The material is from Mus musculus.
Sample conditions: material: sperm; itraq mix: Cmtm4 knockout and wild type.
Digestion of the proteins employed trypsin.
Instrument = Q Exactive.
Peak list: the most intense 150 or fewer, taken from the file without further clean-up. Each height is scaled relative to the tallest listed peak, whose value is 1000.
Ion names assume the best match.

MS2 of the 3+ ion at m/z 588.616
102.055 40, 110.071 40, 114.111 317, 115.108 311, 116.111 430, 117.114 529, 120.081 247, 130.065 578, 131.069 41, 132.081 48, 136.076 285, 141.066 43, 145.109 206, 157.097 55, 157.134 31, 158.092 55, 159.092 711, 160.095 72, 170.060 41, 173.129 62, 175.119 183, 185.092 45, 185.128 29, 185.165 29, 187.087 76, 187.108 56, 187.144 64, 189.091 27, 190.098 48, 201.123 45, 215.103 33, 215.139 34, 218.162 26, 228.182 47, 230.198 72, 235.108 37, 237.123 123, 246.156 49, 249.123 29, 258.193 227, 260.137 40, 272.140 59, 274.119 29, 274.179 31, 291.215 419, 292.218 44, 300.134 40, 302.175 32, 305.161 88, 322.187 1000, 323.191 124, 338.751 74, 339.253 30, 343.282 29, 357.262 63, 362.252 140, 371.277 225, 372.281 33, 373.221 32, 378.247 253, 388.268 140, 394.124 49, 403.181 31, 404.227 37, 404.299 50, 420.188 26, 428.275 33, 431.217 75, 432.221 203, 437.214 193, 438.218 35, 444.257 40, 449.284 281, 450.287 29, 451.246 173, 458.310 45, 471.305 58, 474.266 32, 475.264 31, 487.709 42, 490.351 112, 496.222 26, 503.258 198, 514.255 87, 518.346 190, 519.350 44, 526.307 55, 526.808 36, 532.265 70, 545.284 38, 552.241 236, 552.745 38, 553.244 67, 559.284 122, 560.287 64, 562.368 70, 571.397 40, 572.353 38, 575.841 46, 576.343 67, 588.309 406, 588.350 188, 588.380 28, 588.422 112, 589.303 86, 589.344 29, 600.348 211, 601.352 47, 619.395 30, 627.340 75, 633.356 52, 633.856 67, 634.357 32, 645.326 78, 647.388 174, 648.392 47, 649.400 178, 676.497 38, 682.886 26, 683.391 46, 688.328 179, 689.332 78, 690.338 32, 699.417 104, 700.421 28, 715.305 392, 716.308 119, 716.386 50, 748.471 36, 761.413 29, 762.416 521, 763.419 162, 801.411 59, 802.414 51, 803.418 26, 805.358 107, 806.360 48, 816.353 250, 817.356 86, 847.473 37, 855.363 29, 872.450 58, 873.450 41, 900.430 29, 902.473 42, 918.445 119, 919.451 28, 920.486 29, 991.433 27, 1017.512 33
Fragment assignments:
175.119	y1
322.187	y2
437.214	y3
552.241	y4
715.305	y5
816.353	y6
258.193	b1
371.277	b2
518.346	b3
647.388	b4
762.416	b5
158.092	y1-NH3
305.161	y2-NH3
420.188	y3-NH3
230.198	a1
343.282	a2
490.351	a3
619.395	a4
394.124	internal-YDD
102.055	E immonium
120.081	F immonium
136.076	Y immonium
159.092	W immonium
145.109	intact tag
114.111	reporter
115.108	reporter
116.111	reporter
117.114	reporter
160.095	W immonium 13C
323.191	y2 13C
372.281	b2 13C
438.218	y3 13C
519.350	b3 13C
553.244	y4 13C
648.392	b4 13C
716.308	y5 13C
763.419	b5 13C
817.356	y6 13C
Proposed sequence: (itraq4)-LLFEDWTYDDFR
Posterior probability: 99%
Chemical formula: C81[13C]3H114N17[15N]O24 | Monoisotopic mass: 1762.8324 Da | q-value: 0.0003 | From protein: Chitinase domain-containing protein 1 (Chid1, Q922Q9) | Protein positions: 150-161